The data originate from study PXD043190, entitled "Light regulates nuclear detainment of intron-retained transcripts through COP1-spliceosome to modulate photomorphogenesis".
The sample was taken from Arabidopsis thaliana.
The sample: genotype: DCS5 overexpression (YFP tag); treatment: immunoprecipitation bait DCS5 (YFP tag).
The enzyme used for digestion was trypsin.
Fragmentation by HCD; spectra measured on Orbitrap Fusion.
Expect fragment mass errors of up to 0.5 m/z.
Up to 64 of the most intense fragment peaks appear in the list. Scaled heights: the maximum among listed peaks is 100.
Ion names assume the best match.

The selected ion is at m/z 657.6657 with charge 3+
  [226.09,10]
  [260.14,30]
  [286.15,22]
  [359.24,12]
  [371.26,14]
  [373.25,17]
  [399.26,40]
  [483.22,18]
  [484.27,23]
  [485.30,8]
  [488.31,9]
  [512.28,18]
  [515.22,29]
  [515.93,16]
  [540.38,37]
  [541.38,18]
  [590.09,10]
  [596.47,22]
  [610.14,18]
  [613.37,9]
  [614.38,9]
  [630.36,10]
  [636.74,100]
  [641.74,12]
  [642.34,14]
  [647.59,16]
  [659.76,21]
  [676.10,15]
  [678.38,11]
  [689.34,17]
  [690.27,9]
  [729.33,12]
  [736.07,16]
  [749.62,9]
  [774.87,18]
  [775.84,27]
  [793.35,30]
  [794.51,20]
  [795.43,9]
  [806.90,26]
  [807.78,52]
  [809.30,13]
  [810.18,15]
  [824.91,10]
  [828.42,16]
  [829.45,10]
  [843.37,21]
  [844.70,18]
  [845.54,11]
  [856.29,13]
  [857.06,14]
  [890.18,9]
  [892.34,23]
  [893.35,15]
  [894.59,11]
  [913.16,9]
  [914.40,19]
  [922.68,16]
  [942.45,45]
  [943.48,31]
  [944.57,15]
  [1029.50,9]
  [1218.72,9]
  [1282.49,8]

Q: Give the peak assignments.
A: {"y_2": 260.14, "y_3": 359.24, "b_5-H2O": 483.22, "y_9++": 515.22, "b_11++": 540.38, "b_12++ or y_17-H2O+++": 590.09, "y_12++": 641.74, "b_13++": 647.59, "b_14++": 676.10, "y_6": 678.38, "b_7": 689.34, "b_7 M+1": 690.27, "y_14++": 736.07, "b_15++": 749.62, "y_7": 793.35, "b_16++": 806.90, "y_15++": 809.30, "b_9": 843.37, "b_17++": 856.29, "y_8": 892.34, "b_18++ or y_18-H2O++": 913.16, "b_10": 942.45, "b_10 M+1": 943.48, "y_9": 1029.50, "y_12": 1282.49}

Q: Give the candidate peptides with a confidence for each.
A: KGPAFGMPGVHVDGM(ox)DVLK [confident, 99%]

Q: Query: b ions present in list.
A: b7, b9, b10, b11, b13, b14, b15, b16 and b17.